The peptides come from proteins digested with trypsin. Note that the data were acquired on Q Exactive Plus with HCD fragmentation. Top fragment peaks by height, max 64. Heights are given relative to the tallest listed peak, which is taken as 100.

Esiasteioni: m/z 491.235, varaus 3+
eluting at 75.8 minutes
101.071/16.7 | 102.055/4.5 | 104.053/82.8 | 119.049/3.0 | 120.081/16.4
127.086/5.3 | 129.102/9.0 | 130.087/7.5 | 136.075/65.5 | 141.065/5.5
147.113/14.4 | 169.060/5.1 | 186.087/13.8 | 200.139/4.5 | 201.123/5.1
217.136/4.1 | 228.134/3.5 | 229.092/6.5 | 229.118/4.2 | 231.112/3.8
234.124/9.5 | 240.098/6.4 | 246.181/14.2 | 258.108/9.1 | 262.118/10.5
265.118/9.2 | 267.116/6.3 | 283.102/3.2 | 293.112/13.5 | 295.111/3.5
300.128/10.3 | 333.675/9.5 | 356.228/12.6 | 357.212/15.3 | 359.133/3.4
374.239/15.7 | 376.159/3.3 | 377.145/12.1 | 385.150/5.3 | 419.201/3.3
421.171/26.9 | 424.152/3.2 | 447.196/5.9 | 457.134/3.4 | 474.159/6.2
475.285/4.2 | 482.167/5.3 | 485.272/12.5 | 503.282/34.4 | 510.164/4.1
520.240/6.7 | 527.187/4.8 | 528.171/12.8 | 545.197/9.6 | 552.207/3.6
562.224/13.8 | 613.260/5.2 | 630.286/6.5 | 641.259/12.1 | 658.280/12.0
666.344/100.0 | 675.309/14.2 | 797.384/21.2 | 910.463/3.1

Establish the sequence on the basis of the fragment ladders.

Precursor neutral mass is 1470.683 Da (m/z 491.235, charge state 3+).

y series, C-terminal residue first, counted from water plus a proton (19.018):
y1 147.113: +128.095 = K
y2 246.181: +99.068 = V
y3 374.239: +128.058 = Q
y4 503.282: +129.043 = E
y5 666.344: +163.062 = Y
y6 797.384: +131.040 = M
y7 910.463: +113.079 = L/I
Taking the last y ion from MH+ leaves 561.23 = a gap, left open

From a start of one proton (1.007), the b ions read from the N-terminal end:
b2 186.087: +185.080 = a mass that would fit A + N, or G + Q
b3 300.128: +114.041 = N
b4 447.196: +147.068 = F
b5 562.224: +115.028 = D
b6 675.309: +113.085 = L/I

Partial sequence: <185.080>NFDLMYEQVK. I and L are not distinguished.

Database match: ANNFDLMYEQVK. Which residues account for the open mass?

- AN: calculated 185.080, observed 185.080
Calculated mass 1470.681 Da; observed 1470.683 Da.

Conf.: 0.99
Fragment assignments:
| m/z | ion |
|---|---|
| 147.113 | y1 |
| 246.181 | y2 |
| 374.239 | y3 |
| 503.282 | y4 |
| 666.344 | y5 |
| 333.675 | y5++ |
| 797.384 | y6 |
| 910.463 | y7 |
| 186.087 | b2 |
| 300.128 | b3 |
| 447.196 | b4 |
| 562.224 | b5 |
| 675.309 | b6 |
| 129.102 | y1-H2O |
| 130.087 | y1-NH3 |
| 356.228 | y3-H2O |
| 357.212 | y3-NH3 |
| 485.272 | y4-H2O |
| 169.060 | b2-NH3 |
| 283.102 | b3-NH3 |
| 545.197 | b5-NH3 |
| 658.280 | b6-NH3 |
| 419.201 | a4 |
| 200.139 | internal QV-CO |
| 201.123 | internal DL-CO |
| 228.134 | internal QV |
| 229.092 | internal NN |
| 229.118 | internal DL |
| 234.124 | internal NF-CO |
| 240.098 | internal EQ-H2O |
| 258.108 | internal EQ |
| 262.118 | internal NF |
| 265.118 | internal YE-CO |
| 267.116 | internal MY-CO |
| 293.112 | internal YE |
| 295.111 | internal MY |
| 376.159 | internal NNF |
| 377.145 | internal NFD |
| 421.171 | internal YEQ |
| 424.152 | internal MYE |
| 520.240 | internal YEQV |
| 552.207 | internal MYEQ |
| 101.071 | imm(Q) |
| 102.055 | imm(E) |
| 104.053 | imm(M) |
| 120.081 | imm(F) |
| 136.075 | imm(Y) |